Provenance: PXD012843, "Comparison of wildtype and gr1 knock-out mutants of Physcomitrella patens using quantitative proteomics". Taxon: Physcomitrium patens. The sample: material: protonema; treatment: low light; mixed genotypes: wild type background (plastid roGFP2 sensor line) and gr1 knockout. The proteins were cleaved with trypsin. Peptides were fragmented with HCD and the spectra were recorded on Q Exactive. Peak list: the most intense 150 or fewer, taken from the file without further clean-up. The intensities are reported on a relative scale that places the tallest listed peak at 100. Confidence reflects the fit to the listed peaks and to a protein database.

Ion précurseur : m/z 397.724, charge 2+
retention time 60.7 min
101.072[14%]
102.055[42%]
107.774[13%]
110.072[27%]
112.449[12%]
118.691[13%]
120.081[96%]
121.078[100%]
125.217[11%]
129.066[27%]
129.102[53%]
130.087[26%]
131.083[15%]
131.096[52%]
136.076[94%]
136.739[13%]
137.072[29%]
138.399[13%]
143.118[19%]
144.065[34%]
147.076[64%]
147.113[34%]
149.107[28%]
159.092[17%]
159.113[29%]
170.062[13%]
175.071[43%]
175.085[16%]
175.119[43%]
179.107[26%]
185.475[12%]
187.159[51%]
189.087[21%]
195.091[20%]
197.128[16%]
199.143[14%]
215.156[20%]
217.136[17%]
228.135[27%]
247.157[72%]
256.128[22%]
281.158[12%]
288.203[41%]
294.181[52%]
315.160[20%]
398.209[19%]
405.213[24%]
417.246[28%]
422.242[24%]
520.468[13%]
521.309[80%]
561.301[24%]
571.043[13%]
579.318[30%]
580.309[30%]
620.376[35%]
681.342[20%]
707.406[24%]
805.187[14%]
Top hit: SSVVQFK
Reliability: 99%
Also possible: none
Mods: none; Calculated mass: 793.4334 Da; Matched intensity: 33%; Bonds covered: 6 of 6; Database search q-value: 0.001; Source protein: Tubby C-terminal domain-containing protein (LOC112290010, A9T2I3); Residues: 155-161; Organism: Physcomitrium patens; Observed mass: 793.433 Da; Stretches of unproven order: none
Fragment assignments:
101.072: imm Q
120.081: imm F
129.102: y1-H2O
130.087: y1-NH3
147.076: a2
147.113: y1
175.071: b2
256.128: b3-H2O
294.181: y2
405.213: y3-NH3
422.242: y3
521.309: y4
620.376: y5
707.406: y6